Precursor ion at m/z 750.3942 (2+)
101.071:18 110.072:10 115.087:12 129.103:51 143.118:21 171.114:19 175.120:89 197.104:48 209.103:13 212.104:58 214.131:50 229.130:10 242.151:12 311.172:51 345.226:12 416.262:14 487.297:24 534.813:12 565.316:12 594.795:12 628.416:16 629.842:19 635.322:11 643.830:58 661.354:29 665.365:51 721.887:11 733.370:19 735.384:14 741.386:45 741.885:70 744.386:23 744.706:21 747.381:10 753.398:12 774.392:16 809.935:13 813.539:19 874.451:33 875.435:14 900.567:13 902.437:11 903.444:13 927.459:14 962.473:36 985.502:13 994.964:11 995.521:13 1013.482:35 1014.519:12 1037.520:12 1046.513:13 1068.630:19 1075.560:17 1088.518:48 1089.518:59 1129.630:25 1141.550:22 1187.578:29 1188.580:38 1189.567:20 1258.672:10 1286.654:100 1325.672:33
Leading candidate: GRPNLSQMEQLAR
Estimated probability: 99%
Modifications: none
Elemental formula: C61H106N22O20S
Calculated mass: 1498.7674 Da
Precursor mass error: +4.3 ppm
Bond coverage: 9 of 12
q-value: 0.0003
Measured neutral mass: 1498.774 Da
Termini: one end was not made by the enzyme
Residues the ladder does not order: P3-N4, M8-E9, L11-A12
Annotation: Imm-Q at 101.071, y1 at 175.120, b2-NH3 at 197.104, internal-PN at 212.104, b2 at 214.131, y2-NH3 at 229.130, internal-QL at 242.151, y4 at 487.297, y11-NH3^2 at 635.322, y11^2 at 643.830, y12^2 at 721.887, b7-H2O at 735.384, prec-H2O^2 at 741.386, prec-NH3^2 at 741.885, y6 at 747.381, b7 at 753.398, y7 at 875.435, y8 at 962.473, b9 at 1013.482, y9 at 1075.560, b10 at 1141.550, y11 at 1286.654, b12 at 1325.672

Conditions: Origin (species): Desulfofundulus sp. TPOSR. Sample conditions: strain: TPOSR (DSM 110707); genome: GCF_011393055.1; material: cells; treatment: lactate (20 mM) as electron donor; time: mid-exponential phase. The digesting enzyme was trypsin. Note that the data were acquired on Orbitrap Exploris 480 with HCD fragmentation.